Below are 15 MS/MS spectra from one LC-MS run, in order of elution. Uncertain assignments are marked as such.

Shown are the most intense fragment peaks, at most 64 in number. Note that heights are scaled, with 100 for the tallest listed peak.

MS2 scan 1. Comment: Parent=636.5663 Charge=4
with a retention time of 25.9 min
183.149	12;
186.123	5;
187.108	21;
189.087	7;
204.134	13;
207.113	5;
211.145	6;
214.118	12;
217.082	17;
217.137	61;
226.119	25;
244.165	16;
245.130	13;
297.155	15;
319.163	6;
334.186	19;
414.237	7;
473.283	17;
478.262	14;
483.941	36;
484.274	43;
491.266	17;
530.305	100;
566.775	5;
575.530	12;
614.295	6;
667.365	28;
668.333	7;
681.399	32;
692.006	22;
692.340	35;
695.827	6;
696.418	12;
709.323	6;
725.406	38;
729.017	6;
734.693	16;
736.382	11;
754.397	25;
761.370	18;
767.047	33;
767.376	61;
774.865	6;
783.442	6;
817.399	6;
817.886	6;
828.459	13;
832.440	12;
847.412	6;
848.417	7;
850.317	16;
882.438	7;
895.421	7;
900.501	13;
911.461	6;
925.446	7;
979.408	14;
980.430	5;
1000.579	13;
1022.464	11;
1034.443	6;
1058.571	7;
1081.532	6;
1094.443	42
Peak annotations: y5 at 530.305, a2 at 217.137, y21^3 13C at 767.376, y13^3 13C at 484.274, b10 at 1094.443, y13^2 at 725.406, y13^3 at 483.941, y19^3 13C at 692.340, y21^3 at 767.047, y6 at 667.365, int(PQ) at 226.119, y7 at 754.397, y19^3 at 692.006, y6^2 at 334.186, y4 at 473.283, y20^3 at 734.693, int(PQA) at 297.155, b9 at 979.408, b2 at 245.130, int(LP-28) at 183.149, y7-18 at 736.382, precursor^3 at 848.417, b16^2 at 895.421, y18^3 at 668.333, int(LP) at 211.145, b14^2 at 774.865
Candidate: MLPQAATEDDIRGQLQSHGVQAR with a sodium ion in place of a proton (+21.982 Da); the site is not settled (0.90)

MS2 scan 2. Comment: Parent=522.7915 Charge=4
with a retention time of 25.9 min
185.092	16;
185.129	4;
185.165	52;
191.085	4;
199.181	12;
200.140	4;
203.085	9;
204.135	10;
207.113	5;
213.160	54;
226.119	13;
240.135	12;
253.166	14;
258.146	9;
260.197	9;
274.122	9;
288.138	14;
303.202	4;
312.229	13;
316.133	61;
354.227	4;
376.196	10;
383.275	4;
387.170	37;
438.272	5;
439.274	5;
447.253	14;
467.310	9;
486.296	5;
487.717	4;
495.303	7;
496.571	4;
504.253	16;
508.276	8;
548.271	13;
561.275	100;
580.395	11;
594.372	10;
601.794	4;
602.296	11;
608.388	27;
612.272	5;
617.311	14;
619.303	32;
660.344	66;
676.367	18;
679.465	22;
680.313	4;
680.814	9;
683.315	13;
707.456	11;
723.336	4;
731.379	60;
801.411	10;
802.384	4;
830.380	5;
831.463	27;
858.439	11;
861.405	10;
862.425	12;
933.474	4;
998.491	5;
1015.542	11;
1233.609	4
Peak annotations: y12-18^2 at 731.379, b5 at 608.388, a6 at 679.465, y10^2 at 617.311, a2 at 199.181, y8 at 1015.542, a5 at 580.395, b6 at 707.456, y2 at 260.197, y8^2 at 508.276, y10 at 1233.609, b6^2 at 354.227, b3 at 383.275
Candidate: ILRPQVFSMSFNRHNLK isolated at M+1 (0.75)

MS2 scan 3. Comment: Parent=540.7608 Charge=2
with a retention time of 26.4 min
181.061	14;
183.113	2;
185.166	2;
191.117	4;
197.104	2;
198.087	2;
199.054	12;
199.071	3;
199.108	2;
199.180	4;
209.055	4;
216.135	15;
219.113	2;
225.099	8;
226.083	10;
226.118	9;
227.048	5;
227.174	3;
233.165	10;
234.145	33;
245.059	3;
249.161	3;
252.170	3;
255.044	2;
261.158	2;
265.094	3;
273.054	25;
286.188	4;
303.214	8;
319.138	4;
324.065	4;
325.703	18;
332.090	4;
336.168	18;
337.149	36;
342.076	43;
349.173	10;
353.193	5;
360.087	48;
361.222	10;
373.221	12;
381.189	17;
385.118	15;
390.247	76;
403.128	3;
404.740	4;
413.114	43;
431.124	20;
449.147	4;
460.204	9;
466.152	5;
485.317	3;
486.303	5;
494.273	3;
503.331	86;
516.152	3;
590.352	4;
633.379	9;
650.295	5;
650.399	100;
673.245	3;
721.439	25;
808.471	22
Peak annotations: y5 at 650.399, y4 at 503.331, y3 at 390.247, b3 at 360.087, b3-18 at 342.076, b4-18 at 413.114, y6 at 721.439, b2 at 273.054, y7 at 808.471, b4 at 431.124, y5^2 at 325.703, int(SK) at 216.135, y3-17 at 373.221, int(FL-28) at 233.165, y6^2 at 361.222, y5-17 at 633.379, y2 at 303.214, y4-17 at 486.303, y2-17 at 286.188, a3 at 332.090, y7^2 at 404.740, int(AF-28) at 191.117, a4 at 403.128, a2 at 245.059, y4-18 at 485.317, y4^2 at 252.170, int(FL) at 261.158, int(AF) at 219.113, b2-18 at 255.044
Candidate: C(pyrocam)ESAFLSKR (0.75)

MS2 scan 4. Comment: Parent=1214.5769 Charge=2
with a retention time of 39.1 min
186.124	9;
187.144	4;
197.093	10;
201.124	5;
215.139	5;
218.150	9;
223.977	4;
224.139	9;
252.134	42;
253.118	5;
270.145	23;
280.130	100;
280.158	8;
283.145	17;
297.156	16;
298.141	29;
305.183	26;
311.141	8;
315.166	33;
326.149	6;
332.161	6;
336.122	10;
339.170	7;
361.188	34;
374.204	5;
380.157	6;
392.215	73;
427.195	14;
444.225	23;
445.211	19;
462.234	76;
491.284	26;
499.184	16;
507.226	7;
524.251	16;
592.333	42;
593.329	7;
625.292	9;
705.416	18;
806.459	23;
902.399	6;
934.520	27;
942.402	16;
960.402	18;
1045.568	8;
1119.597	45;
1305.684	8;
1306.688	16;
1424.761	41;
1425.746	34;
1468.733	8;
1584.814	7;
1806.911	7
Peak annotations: y4 at 392.215, y6 at 592.333, y5 at 491.284, y3 at 305.183, y8 at 806.459, y7 at 705.416, b2-18 at 197.093, int(DYG) at 336.122, y2 at 218.150, y4-18 at 374.204, y2-17 at 201.124
Candidate: VDYGTNYDYWGQGTTLTVSSAK isolated at M+2 (0.85); or VDYGTN(deam)YDYWGQGTTLTVSSAK isolated at M+1 (0.05)
The 1 Da shift has two readings: isotope or deamidation.
Chemical formula: C108H156N26O38; Calculated monoisotopic mass: 2425.1074 Da; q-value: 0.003; Order not fixed by the main ion series: V1-T14, A21-K22

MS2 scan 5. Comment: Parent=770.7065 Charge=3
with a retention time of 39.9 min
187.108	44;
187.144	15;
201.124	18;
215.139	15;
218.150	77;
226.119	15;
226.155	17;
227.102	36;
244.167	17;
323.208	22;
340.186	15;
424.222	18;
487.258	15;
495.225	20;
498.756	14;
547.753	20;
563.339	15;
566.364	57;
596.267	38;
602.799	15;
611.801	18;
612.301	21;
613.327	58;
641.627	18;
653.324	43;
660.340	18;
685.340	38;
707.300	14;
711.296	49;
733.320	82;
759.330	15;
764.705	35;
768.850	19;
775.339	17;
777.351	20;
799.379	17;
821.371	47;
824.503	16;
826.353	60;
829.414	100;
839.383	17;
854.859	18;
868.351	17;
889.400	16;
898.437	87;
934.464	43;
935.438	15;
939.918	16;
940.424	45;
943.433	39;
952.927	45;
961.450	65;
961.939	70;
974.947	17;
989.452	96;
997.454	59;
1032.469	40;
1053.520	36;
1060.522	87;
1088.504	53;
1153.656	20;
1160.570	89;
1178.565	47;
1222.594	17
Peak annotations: b8 at 829.414, b9 at 989.452, a10 at 1060.522, b13^2 at 733.320, y2 at 218.150, b18^2 at 961.939, a9 at 961.450, b15^2 at 826.353, b19^2 at 997.454, b10 at 1088.504, b18-18^2 at 952.927, b2 at 187.108, y20-18^2 at 1053.520, precursor-18^3 at 764.705, y12^2 13C at 612.301, b9^2 at 495.225, b14^2 at 768.850, y12^2 at 611.801, y2-17 at 201.124, b16-17^2 at 868.351, y12 at 1222.594, b5 at 487.258, y12-18^2 at 602.799
Candidate: VSSGRDLNC(cam)VPEIADTLGAVAK with a calcium ion in place of two protons (+37.947 Da) (unlocalised) (0.90)

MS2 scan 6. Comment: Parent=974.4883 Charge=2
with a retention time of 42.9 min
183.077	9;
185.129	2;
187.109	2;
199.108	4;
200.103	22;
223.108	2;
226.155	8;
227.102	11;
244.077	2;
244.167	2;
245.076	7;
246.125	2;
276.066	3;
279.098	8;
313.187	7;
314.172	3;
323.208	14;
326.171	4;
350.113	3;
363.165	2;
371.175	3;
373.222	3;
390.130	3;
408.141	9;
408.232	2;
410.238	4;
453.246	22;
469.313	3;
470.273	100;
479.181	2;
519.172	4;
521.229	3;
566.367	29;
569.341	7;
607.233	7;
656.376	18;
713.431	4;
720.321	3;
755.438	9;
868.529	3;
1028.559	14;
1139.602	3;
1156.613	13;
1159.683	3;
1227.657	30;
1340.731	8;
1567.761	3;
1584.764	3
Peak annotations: y4 at 470.273, y11 at 1227.657, y4-17 at 453.246, b2 at 200.103, y6 at 656.376, y9 at 1028.559, y10 at 1156.613, int(YDE) at 408.141, y7 at 755.438, b2-17 at 183.077, y12 at 1340.731, int(YD) at 279.098, int(IAQ) at 313.187, int(DE) at 245.076, b5 at 607.233, y5 at 569.341, int(PT) at 199.108, y8 at 868.529, int(YDE-18) at 390.130, y14-17 at 1567.761, int(EIA) at 314.172, y10-17 at 1139.602, b6 at 720.321, y3 at 373.222, b3 at 363.165, int(VS) at 187.109, int(IA) at 185.129
Candidate: AQYDEIAQC(cam)LVSVPPTR isolated at M+1 (0.99)
Chemical formula: C84H135N23O28S; Calculated monoisotopic mass: 1945.9568 Da; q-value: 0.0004; Order not fixed by the main ion series: A1-Q2, D4-E5, P15-R17

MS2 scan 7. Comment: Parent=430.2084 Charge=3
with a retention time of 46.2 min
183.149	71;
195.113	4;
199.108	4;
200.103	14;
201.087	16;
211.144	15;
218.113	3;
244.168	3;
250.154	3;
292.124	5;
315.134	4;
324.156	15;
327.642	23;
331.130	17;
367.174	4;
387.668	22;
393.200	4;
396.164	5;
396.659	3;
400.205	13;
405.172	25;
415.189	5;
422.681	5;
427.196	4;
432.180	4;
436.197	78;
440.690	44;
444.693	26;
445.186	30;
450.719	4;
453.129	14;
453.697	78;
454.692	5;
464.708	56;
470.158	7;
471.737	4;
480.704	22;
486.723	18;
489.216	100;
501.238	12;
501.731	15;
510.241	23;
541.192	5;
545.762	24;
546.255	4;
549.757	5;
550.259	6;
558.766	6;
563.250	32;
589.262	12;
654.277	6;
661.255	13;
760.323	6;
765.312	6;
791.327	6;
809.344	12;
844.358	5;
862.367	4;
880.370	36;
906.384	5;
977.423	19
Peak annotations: y8 at 880.370, y9 at 977.423, y2-17 at 201.087, y2-18 at 200.103, y4-17 at 453.129, y4 at 470.158, y7-18 at 765.312, y6 at 654.277, y5 at 541.192, y8-18 at 862.367, b2 at 199.108, y2 at 218.113
Candidate: TPLPPELADVQA, carrying a calcium ion in place of two protons (+37.947 Da) at an undetermined site (0.40)

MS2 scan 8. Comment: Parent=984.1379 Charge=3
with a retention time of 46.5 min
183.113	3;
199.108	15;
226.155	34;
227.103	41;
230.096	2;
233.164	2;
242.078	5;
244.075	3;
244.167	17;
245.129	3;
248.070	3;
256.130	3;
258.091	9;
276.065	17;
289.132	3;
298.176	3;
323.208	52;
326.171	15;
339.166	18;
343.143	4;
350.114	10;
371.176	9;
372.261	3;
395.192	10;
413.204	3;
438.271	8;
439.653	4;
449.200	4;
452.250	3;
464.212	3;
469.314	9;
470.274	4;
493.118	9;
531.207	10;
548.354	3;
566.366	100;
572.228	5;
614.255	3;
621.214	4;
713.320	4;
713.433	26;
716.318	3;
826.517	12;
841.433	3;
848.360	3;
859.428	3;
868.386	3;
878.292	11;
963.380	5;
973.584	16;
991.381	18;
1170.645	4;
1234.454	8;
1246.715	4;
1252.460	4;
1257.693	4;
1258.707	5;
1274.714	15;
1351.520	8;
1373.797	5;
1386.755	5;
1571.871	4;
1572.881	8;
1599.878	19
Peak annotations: y5 at 566.366, int(PPK) at 323.208, int(PE) at 227.103, y2-18 at 226.155, y6 at 713.433, y14 at 1599.878, b8 at 991.381, b2 at 276.065, y2 at 244.167, y8 at 973.584, int(VPE) at 326.171, y11 at 1274.714, int(PE-28) at 199.108, y7 at 826.517, b7 at 878.292, int(PC(cam)IC(cam)) at 531.207, int(PC(cam)I) at 371.176, y4 at 469.314, b4 at 493.118, int(PC(cam)) at 258.091, b10-18 at 1234.454, b11 at 1351.520, y11-17 13C at 1258.707, y12 at 1373.797, a8 at 963.380, b10 at 1252.460, b7^2 at 439.653, int(FPPK) at 470.274, y11-17 at 1257.693, b5 at 621.214, int(SS(fo)VF) at 449.200, y10-17 at 1170.645, int(FP) at 245.129, int(PEVS) at 413.204, int(C(cam)K) at 289.132, a2 at 248.070, int(TVP) at 298.176, y3 at 372.261, int(PC(cam)-28) at 230.096
Candidate: DC(cam)GC(cam)KPC(cam)IC(cam)TVPEVSS(fo)VFIFPPKPK (0.50); or DC(cam)GC(cam)KPC(cam)IC(cam)TVPEVS(fo)SVFIFPPKPK (0.40)
The fragments leave the site open.

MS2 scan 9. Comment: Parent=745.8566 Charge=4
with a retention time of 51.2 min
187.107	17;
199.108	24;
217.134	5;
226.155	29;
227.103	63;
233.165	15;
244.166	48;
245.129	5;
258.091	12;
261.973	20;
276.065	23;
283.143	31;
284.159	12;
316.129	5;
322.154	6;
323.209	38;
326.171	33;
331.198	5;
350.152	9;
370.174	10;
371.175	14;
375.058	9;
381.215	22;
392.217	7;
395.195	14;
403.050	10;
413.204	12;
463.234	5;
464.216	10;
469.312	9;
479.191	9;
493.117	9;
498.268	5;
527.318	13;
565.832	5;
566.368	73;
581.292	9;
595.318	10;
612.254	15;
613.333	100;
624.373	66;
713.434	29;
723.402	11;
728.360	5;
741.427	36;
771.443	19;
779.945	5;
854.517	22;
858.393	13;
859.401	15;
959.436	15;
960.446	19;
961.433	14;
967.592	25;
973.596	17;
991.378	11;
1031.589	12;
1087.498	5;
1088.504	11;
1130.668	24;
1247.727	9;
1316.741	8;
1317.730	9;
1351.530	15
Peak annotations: y5 at 624.373, y2 at 244.166, int(VPE) at 326.171, y2-18 at 226.155, y9 at 1130.668, b2 at 276.065, int(PPK(cm)) at 381.215, y6 at 771.443, b11 at 1351.530, int(PC(cam)I) at 371.175, y4 at 527.318, int(PEVS) at 413.204, y8 at 1031.589, b8 at 991.378, b4 at 493.117, y9^2 at 565.832
Candidate: DC(cam)GC(cam)KPC(cam)IC(cam)TVPEVSSVFIFPPK(cm)PK (0.35)

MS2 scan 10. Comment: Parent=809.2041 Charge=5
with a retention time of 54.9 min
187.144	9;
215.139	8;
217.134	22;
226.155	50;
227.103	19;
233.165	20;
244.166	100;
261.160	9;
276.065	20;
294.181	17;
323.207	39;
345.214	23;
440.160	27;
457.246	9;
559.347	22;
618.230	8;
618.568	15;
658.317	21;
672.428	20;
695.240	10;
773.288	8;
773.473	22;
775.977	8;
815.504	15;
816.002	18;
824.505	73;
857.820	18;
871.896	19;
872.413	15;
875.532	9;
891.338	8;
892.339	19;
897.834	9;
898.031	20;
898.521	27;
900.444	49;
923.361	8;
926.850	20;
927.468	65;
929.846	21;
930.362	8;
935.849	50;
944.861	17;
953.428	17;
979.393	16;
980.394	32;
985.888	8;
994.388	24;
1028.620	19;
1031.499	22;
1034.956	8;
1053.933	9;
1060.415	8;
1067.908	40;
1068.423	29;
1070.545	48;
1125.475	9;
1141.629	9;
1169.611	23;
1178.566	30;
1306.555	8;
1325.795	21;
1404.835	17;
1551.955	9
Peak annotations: y2 at 244.166, y15^2 at 824.505, b16-18^2 at 935.849, y2-18 at 226.155, b18^2 at 1067.908, int(PPK) at 323.207, b17^2 at 994.388, y3 at 345.214, y7 at 773.473, y5 at 559.347, y12 at 1325.795, y6 at 672.428, y16^2 at 898.031, b2 at 276.065, b15-18^2 at 892.339, b14^2 at 857.820, y15-17^2 at 816.002, b16^2 at 944.861, y15-18^2 at 815.504, y24^3 at 897.834, b10-17^2 at 618.230, y14^2 at 775.977, b17-17^2 at 985.888
Candidate: DC(cam)GC(cam)KPC(cam)IC(cam)TVPEVSSVFIFPPKPKDVLTITLTPK + a calcium ion in place of two protons (+37.947 Da) (site open) (0.40)

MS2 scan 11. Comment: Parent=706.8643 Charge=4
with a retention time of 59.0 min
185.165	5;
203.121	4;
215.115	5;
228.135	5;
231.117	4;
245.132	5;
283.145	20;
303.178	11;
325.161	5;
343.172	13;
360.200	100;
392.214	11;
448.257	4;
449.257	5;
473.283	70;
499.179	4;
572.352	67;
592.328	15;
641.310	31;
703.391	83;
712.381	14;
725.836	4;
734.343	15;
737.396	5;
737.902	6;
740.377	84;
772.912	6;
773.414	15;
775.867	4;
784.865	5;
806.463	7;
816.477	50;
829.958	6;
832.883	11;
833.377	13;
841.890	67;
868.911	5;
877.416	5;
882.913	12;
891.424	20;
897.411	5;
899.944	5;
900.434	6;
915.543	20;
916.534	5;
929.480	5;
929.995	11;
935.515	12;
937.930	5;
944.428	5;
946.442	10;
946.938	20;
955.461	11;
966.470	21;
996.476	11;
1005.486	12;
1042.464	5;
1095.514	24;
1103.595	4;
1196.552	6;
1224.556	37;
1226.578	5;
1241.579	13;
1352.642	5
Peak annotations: y4 at 360.200, b6 at 740.377, y7 at 703.391, y5 at 473.283, y6 at 572.352, b14^2 at 841.890, y8 at 816.477, b10 at 1224.556, b5 at 641.310, b9 at 1095.514, b8 at 966.470, y9 at 915.543, b16-17^2 at 946.938, b15^2 at 891.424, b12^2 at 734.343, a6 at 712.381, y4-17 at 343.172, b14-17^2 at 833.377, b15-17^2 at 882.913, b16^2 at 955.461, y17^2 at 929.995, y3 at 303.178, b14-18^2 at 832.883, b17-17^2 at 996.476, b16-18^2 at 946.442, b13^2 at 784.865, int(VQ) at 228.135, b11 at 1352.642, int(LM) at 245.132, y2-17 at 215.115, b13-18^2 at 775.867, int(MV-28) at 203.121, int(MV) at 231.117, b12-17^2 at 725.836
Candidate: C(pyrocam)LLDRVPEEEKDTNVQVLMVLGAGR (0.70)

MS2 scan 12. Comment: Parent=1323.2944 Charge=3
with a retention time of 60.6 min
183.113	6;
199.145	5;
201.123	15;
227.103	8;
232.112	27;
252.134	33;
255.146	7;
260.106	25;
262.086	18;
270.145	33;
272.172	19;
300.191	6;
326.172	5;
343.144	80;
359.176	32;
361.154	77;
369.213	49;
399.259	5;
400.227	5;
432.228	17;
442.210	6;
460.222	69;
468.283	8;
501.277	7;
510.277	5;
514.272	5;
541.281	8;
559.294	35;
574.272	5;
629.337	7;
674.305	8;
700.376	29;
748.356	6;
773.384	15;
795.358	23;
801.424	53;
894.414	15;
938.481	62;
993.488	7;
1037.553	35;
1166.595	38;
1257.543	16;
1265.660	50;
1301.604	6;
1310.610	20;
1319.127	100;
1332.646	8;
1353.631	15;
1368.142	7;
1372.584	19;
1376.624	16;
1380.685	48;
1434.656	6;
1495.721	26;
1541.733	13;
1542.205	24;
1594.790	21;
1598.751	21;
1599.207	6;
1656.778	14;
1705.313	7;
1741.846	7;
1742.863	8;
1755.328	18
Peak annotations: y22^2 at 1319.127, b3-18 at 343.144, b3 at 361.154, b4 at 460.222, y8 at 938.481, y7 at 801.424, y11 at 1265.660, y12 at 1380.685, y10 at 1166.595, b5 at 559.294, y9 at 1037.553, int(C(cam)VV) at 359.176, y6 at 700.376, int(C(cam)V-28) at 232.112, y13 at 1495.721, int(C(cam)V) at 260.106, y14 at 1594.790, y22-17^2 at 1310.610, y2 at 272.172, int(TC(cam)) at 262.086, a4 at 432.228, y23^2 at 1376.624, b7 at 773.384, b2 at 201.123, y26^2 at 1541.733, y15 13C at 1742.863, b5-18 at 541.281, y2-17 at 255.146, y5 at 629.337, y4 at 501.277, y23-17^2 at 1368.142, y15 at 1741.846, y29^2 at 1705.313, b4-18 at 442.210, y13^2 at 748.356, b2-18 at 183.113, y3 at 400.227, y9-18^2 at 510.277, int(VV) at 199.145
Candidate: VTC(cam)VVVDISKDDPEVQFSWFVDDVEVHTAQTQPR, carrying a sodium ion in place of a proton (+21.982 Da) at an undetermined site (0.90)

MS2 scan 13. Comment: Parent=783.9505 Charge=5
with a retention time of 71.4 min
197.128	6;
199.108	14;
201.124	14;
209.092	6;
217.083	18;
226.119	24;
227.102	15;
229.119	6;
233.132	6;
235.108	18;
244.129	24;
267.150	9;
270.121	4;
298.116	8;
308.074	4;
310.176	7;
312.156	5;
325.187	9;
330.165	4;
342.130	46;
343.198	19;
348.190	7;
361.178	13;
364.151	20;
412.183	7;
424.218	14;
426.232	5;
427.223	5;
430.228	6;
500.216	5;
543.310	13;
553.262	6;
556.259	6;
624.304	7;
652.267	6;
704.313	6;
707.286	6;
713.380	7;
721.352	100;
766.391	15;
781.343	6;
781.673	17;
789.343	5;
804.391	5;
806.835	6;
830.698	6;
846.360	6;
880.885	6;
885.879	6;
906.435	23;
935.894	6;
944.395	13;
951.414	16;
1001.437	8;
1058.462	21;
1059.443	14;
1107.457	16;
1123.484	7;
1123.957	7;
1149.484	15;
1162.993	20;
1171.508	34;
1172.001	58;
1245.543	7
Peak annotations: y6 at 721.352, y19^2 13C at 1172.001, int(PED) at 342.130, y19^2 at 1171.508, b2 at 244.129, b2-18 at 226.119, y8 at 906.435, y17^2 at 1058.462, int(TDF) at 364.151, y19-17^2 at 1162.993, b3 at 343.198, int(TD) at 217.083, b8 at 951.414, b2-17 at 227.102, int(SL) at 201.124, y3 at 424.218, y15^2 at 944.395, y6^2 at 361.178, b5 at 543.310, b3-18 at 325.187, y2 at 310.176, y5 at 624.304, int(PAEN) at 412.183, y6-17 at 704.313, b4 at 430.228, y4 at 553.262, y15-17^2 at 935.894, int(PEDIT) at 556.259, int(DI) at 229.119, b7 at 804.391, int(ITD-18) at 312.156, int(C(cam)M(ox)) at 308.074, int(ITD) at 330.165
Candidate: DKVSLTC(cam)M(ox)ITDFFPEDITVEWQWNGQPAENYK, carrying a calcium ion in place of two protons (+37.947 Da) at an undetermined site (0.40)

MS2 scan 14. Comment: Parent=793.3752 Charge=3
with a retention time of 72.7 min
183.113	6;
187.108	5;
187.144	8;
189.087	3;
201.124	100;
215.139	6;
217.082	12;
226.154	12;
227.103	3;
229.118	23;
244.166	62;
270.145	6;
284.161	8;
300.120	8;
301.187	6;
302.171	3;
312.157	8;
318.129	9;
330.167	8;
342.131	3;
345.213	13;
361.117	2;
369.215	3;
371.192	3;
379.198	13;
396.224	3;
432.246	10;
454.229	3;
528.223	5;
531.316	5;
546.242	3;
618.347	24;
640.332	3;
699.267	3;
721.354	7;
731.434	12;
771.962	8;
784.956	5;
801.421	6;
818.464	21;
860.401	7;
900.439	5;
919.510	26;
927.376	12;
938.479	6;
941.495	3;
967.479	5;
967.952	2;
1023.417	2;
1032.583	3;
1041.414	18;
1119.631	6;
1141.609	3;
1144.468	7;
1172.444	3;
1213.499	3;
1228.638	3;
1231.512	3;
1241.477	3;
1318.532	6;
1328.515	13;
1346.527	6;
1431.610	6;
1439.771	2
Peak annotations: a2 at 201.124, y2 at 244.166, y9 at 919.510, y6 at 618.347, b2 at 229.118, y8 at 818.464, b9 at 1041.414, b12-18 at 1328.515, y3 at 345.213, y2-18 at 226.154, y7 at 731.434, b8 at 927.376, int(TD) at 217.082, y4 at 432.246, int(TDT) at 318.129, b3-18 at 312.157, int(LT-28) at 187.144, int(TDT-18) at 300.120, b3 at 330.167, y16^2 at 860.401, b12 at 1346.527, a12 at 1318.532, int(LT) at 215.139, y11 at 1119.631, y5 at 531.316, int(SV) at 187.108, int(TS) at 189.087, a3 at 302.171, b11-18 at 1241.477, b5 at 546.242, b9-18 at 1023.417
Candidate: DLTDTLMDNMSSLTSLSVSTPK, carrying a sodium ion in place of a proton (+21.982 Da) at an undetermined site (0.90)

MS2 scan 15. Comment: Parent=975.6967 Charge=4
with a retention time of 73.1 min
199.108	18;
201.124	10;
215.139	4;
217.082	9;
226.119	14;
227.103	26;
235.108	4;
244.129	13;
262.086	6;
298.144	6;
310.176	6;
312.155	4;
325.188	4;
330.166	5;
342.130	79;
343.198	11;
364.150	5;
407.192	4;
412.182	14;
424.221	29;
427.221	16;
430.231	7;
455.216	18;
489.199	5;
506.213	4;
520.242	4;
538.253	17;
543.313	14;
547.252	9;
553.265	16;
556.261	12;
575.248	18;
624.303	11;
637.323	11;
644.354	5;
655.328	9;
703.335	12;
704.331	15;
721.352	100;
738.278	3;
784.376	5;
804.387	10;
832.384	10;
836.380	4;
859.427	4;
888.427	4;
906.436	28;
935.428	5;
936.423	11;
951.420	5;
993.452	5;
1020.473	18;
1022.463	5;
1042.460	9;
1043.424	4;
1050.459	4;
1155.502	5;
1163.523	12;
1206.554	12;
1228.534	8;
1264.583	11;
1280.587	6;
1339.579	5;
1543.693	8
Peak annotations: y6 at 721.352, int(PED) at 342.130, y3 at 424.221, y8 at 906.436, b2-17 at 227.103, y9 at 1020.473, int(PAENY) at 575.248, int(PEDI) at 455.216, y4 at 553.265, y6-17 at 704.331, b5 at 543.313, b2-18 at 226.119, int(PAEN) at 412.182, b2 at 244.129, y19^2 at 1163.523, int(PEDIT) at 556.261, y6-18 at 703.335, y10 at 1206.554, y15^2 at 936.423, b3 at 343.198, y5 at 624.303, y7-17 at 832.384, b7 at 804.387, int(SL) at 201.124, int(PEDITV) at 655.328, int(TD) at 217.082, y20-17^2 at 1228.534, b4 at 430.231, b11 at 1280.587, int(TC(cam)) at 262.086, y2 at 310.176, int(ITD) at 330.166, int(TDF) at 364.150, b6 at 644.354, b8 at 951.420, int(FPED) at 489.199, y3-17 at 407.192, y8-18 at 888.427, int(LT) at 215.139, b3-18 at 325.188, y17^2 at 1050.459, int(ITD-18) at 312.155, b14^2 at 836.380
Candidate: DKVSLTC(cam)M(ox)ITDFFPEDITVEWQWNGQPAENYK with a sodium ion in place of a proton (+21.982 Da); the site is not settled (0.90)

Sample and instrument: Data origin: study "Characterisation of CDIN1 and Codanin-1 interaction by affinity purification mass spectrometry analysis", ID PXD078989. Taxon: Homo sapiens. The study asks which proteins interact with endogenous CDIN1, a protein mutated in congenital dyserythropoietic anaemia type I, in an erythroid cell line. It also characterises the CDIN1–Codanin-1 complex as an RNA nuclease. Affinity purification mass spectrometry used HUDEP-2 cells with endogenously 3xFLAG-tagged CDIN1, compared against untagged wild-type cells. Conditions of this sample: strain: HUDEP-2. Protein digestion was performed with trypsin. The peptide ions were fragmented by HCD; the mass spectrometer was Q Exactive.